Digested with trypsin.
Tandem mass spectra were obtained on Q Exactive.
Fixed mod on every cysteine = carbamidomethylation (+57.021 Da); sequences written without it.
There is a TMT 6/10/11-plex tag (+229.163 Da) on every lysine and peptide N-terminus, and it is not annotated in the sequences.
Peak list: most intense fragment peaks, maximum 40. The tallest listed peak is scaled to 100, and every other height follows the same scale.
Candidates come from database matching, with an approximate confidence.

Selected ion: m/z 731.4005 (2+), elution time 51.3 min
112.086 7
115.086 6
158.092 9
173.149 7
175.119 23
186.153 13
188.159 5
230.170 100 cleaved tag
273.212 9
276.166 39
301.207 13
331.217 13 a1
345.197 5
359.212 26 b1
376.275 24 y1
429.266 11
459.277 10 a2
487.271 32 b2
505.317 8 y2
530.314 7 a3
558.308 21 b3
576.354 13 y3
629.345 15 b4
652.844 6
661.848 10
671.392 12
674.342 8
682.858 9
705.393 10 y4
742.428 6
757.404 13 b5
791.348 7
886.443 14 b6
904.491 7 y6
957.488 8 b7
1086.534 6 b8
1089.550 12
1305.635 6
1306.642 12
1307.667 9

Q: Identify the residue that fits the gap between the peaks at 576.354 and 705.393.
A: The step is 129.039; glutamate (E) has residue mass 129.043 and matches it.

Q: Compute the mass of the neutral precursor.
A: Multiplying (m/z − 1.00728) by 2 gives a neutral mass of 1460.786 Da.

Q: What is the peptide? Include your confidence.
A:
1. EQAAQEAEK - 99%

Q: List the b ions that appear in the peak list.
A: b1, b2, b3, b4, b5, b6, b7 and b8.

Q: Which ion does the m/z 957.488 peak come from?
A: Assignment for m/z 957.488: b7, i.e. the first 7 residues (EQAAQEA), charge 1+.